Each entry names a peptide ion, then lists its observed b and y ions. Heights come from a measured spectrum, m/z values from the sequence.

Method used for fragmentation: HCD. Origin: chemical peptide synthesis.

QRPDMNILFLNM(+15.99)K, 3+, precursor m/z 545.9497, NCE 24
• mz[668.344]=100 [y5]
• mz[742.330]=79 [b6]
• mz[781.428]=54 [y6]
• mz[855.414]=53 [b7]
• mz[428.211]=33 [b7^2]
• mz[521.275]=32 [y4]
• mz[371.669]=28 [b6^2]
• mz[408.191]=16 [y3]
• mz[484.753]=14 [b8^2]
• mz[391.217]=13 [y6^2]
• mz[968.498]=12 [b8]
• mz[334.675]=10 [y5^2]
• mz[628.287]=8 [b5]
• mz[558.287]=5 [b9^2]
• mz[497.247]=4 [b4]
• mz[294.148]=4 [y2]
• mz[894.512]=4 [y7]
• mz[147.113]=3 [y1]
• mz[1115.567]=1 [b9]
• mz[249.127]=1 [b4^2]

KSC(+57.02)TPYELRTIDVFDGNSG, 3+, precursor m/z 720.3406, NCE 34
• mz[732.861]=100 [b12^2]
• mz[782.395]=50 [b13^2]
• mz[163.071]=47 [y2]
• mz[913.443]=25 [b15^2]
• mz[675.348]=12 [b11^2]
• mz[998.975]=12 [b17^2]
• mz[855.930]=12 [b14^2]
• mz[477.213]=11 [b4]
• mz[941.954]=10 [b16^2]
• mz[216.134]=8 [b2]
• mz[568.282]=8 [b9^2]
• mz[1349.688]=8 [b11]
• mz[277.114]=6 [y3]
• mz[866.371]=5 [b7]
• mz[892.429]=4 [y16^2]
• mz[737.329]=4 [b6]

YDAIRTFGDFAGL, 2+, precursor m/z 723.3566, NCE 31
• mz[1039.484]=100 [b9]
• mz[189.123]=87 [y2]
• mz[132.102]=43 [y1]
• mz[1186.553]=41 [b10]
• mz[1257.590]=39 [b11]
• mz[279.098]=36 [b2]
• mz[350.135]=23 [b3]
• mz[520.246]=23 [b9^2]
• mz[1314.611]=22 [b12]
• mz[260.160]=21 [y3]
• mz[983.495]=12 [y9]
• mz[619.320]=12 [b5]
• mz[867.436]=11 [b7]
• mz[593.780]=9 [b10^2]
• mz[1167.616]=9 [y11]
• mz[924.457]=8 [b8]
• mz[720.367]=6 [b6]
• mz[1096.579]=5 [y10]
• mz[407.229]=4 [y4]
• mz[1282.643]=4 [y12]
• mz[629.299]=4 [b11^2]
• mz[657.809]=3 [b12^2]
• mz[463.219]=2 [b4]
• mz[579.277]=1 [y6]
• mz[434.222]=1 [b7^2]
• mz[726.346]=1 [y7]
• mz[522.256]=1 [y5]
• mz[827.393]=1 [y8]

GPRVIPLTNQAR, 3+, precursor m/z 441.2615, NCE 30
• mz[589.305]=100 [y5]
• mz[523.335]=73 [b5]
• mz[310.698]=52 [b6^2]
• mz[488.258]=51 [y4]
• mz[410.251]=20 [b4]
• mz[175.119]=19 [y1]
• mz[733.472]=19 [b7]
• mz[702.389]=18 [y6]
• mz[374.215]=18 [y3]
• mz[799.442]=14 [y7]
• mz[246.156]=9 [y2]
• mz[262.171]=6 [b5^2]
• mz[400.225]=5 [y7^2]
• mz[620.388]=3 [b6]
• mz[155.081]=3 [b2]
• mz[367.240]=2 [b7^2]

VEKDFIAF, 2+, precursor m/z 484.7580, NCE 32
• mz[166.086]=100 [y1]
• mz[237.123]=34 [y2]
• mz[619.309]=17 [b5]
• mz[732.393]=15 [b6]
• mz[740.398]=11 [y6]
• mz[472.240]=10 [b4]
• mz[229.118]=10 [b2]
• mz[803.430]=8 [b7]
• mz[869.440]=5 [y7]
• mz[357.213]=3 [b3]
• mz[402.219]=1 [b7^2]

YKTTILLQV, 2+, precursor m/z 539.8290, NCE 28
• mz[720.429]=100 [b6]
• mz[833.513]=58 [b7]
• mz[246.145]=49 [y2]
• mz[607.345]=36 [b5]
• mz[118.086]=23 [y1]
• mz[961.572]=19 [b8]
• mz[292.166]=18 [b2]
• mz[359.229]=13 [y3]
• mz[360.718]=11 [b6^2]
• mz[417.260]=10 [b7^2]
• mz[472.313]=5 [y4]
• mz[393.213]=4 [b3]
• mz[481.289]=4 [b8^2]
• mz[494.261]=4 [b4]
• mz[915.587]=4 [y8]
• mz[787.492]=2 [y7]
• mz[458.297]=1 [y8^2]
• mz[304.176]=1 [b5^2]

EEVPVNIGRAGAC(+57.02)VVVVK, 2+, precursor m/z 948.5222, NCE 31
• mz[769.945]=100 [y15^2]
• mz[259.092]=77 [b2]
• mz[246.181]=61 [y2]
• mz[726.867]=47 [b14^2]
• mz[819.480]=37 [y16^2]
• mz[776.401]=37 [b15^2]
• mz[147.113]=34 [y1]
• mz[345.250]=33 [y3]
• mz[677.333]=33 [b13^2]
• mz[358.161]=24 [b3]
• mz[1538.884]=21 [y15]
• mz[1650.863]=20 [b16]
• mz[444.318]=20 [y4]
• mz[1551.795]=20 [b15]
• mz[825.935]=17 [b16^2]
• mz[1115.635]=17 [y11]
• mz[1452.726]=13 [b14]
• mz[1342.762]=9 [y13]
• mz[884.001]=8 [y17^2]
• mz[781.409]=8 [b7]
• mz[1193.627]=5 [b12]
• mz[1065.569]=4 [b10]
• mz[668.325]=4 [b6]
• mz[994.532]=4 [b9]
• mz[1353.658]=4 [b13]
• mz[703.417]=3 [y6]
• mz[671.885]=3 [y13^2]
• mz[455.214]=3 [b4]

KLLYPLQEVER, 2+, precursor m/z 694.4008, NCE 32
• mz[870.468]=100 [y7]
• mz[1033.531]=41 [y8]
• mz[1146.615]=35 [y9]
• mz[175.119]=22 [y1]
• mz[518.334]=16 [b4]
• mz[1259.699]=13 [y10]
• mz[355.270]=10 [b3]
• mz[435.738]=8 [y7^2]
• mz[242.186]=7 [b2]
• mz[660.331]=6 [y5]
• mz[403.230]=5 [y3]
• mz[532.273]=5 [y4]
• mz[773.415]=3 [y6]
• mz[517.269]=2 [y8^2]
• mz[1213.683]=2 [b10]
• mz[304.162]=2 [y2]

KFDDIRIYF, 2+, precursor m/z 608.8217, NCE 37
• mz[711.419]=100 [y5]
• mz[1088.541]=49 [y8]
• mz[941.473]=42 [y7]
• mz[826.446]=23 [y6]
• mz[598.335]=8 [y4]
• mz[388.208]=6 [b6^2]
• mz[329.150]=6 [y2]
• mz[166.086]=5 [y1]
• mz[276.171]=4 [b2]
• mz[506.225]=4 [b4]
• mz[391.198]=3 [b3]
• mz[775.410]=3 [b6]
• mz[619.309]=2 [b5]
• mz[526.282]=1 [b8^2]
• mz[888.494]=1 [b7]
• mz[444.751]=1 [b7^2]
• mz[442.234]=1 [y3]
• mz[1051.557]=1 [b8]

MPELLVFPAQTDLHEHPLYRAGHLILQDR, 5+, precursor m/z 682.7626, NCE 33
• mz[683.380]=100 [b6]
• mz[776.441]=66 [y13^2]
• mz[860.786]=57 [y22^3]
• mz[828.435]=44 [y21^3]
• mz[762.070]=43 [y19^3]
• mz[844.971]=39 [y14^2]
• mz[584.311]=38 [b5]
• mz[175.119]=36 [y1]
• mz[909.492]=28 [y15^2]
• mz[830.448]=27 [b7]
• mz[804.756]=27 [y20^3]
• mz[1034.564]=24 [y17^2]
• mz[690.045]=22 [y17^3]
• mz[471.227]=21 [b4]
• mz[358.143]=19 [b3]
• mz[978.022]=18 [y16^2]
• mz[531.289]=17 [y4]
• mz[652.350]=16 [y16^3]
• mz[728.387]=12 [y18^3]
• mz[909.809]=11 [y23^3]
• mz[644.373]=10 [y5]
• mz[1142.601]=10 [y19^2]
• mz[517.963]=10 [y13^3]
• mz[671.373]=8 [y11^2]
• mz[1092.077]=7 [y18^2]
• mz[229.101]=6 [b2]
• mz[563.650]=5 [y14^3]
• mz[418.204]=5 [y3]
• mz[727.915]=4 [y12^2]
• mz[757.457]=3 [y6]
• mz[1093.586]=3 [y28^3]
• mz[589.841]=3 [y10^2]
• mz[606.664]=3 [y15^3]
• mz[1290.675]=3 [y22^2]
• mz[447.761]=2 [y7^2]
• mz[290.146]=2 [y2]
• mz[266.148]=1 [y4^2]

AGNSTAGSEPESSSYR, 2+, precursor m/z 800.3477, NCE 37
• mz[825.374]=100 [y7]
• mz[1098.470]=71 [y10]
• mz[1169.507]=47 [y11]
• mz[599.278]=25 [y5]
• mz[1041.448]=23 [y9]
• mz[1270.555]=23 [y12]
• mz[954.416]=16 [y8]
• mz[175.119]=15 [y1]
• mz[243.109]=14 [b3]
• mz[129.066]=9 [b2]
• mz[512.246]=7 [y4]
• mz[330.141]=6 [b4]
• mz[1357.587]=6 [y13]
• mz[425.214]=5 [y3]
• mz[338.182]=4 [y2]
• mz[728.321]=4 [y6]
• mz[431.188]=2 [b5]

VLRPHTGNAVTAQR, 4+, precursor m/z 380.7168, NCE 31
• mz[438.246]=100 [b8^2]
• mz[475.262]=97 [y4]
• mz[473.764]=57 [b9^2]
• mz[474.264]=26 [y13^3]
• mz[374.215]=26 [y3]
• mz[175.119]=16 [y1]
• mz[303.178]=14 [y2]
• mz[603.373]=14 [b5]
• mz[381.224]=13 [b7^2]
• mz[369.261]=9 [b3]
• mz[352.714]=7 [b6^2]
• mz[302.190]=5 [b5^2]
• mz[875.485]=4 [b8]
• mz[238.135]=3 [y4^2]
• mz[213.160]=3 [b2]
• mz[380.209]=3 [y7^2]
• mz[761.442]=2 [b7]
• mz[946.522]=1 [b9]
• mz[704.420]=1 [b6]
• mz[574.331]=1 [y5]
• mz[459.244]=1 [y9^2]
• mz[523.299]=1 [b10^2]
• mz[759.411]=1 [y7]
• mz[466.314]=1 [b4]
• mz[187.611]=1 [y3^2]
• mz[185.134]=1 [b3^2]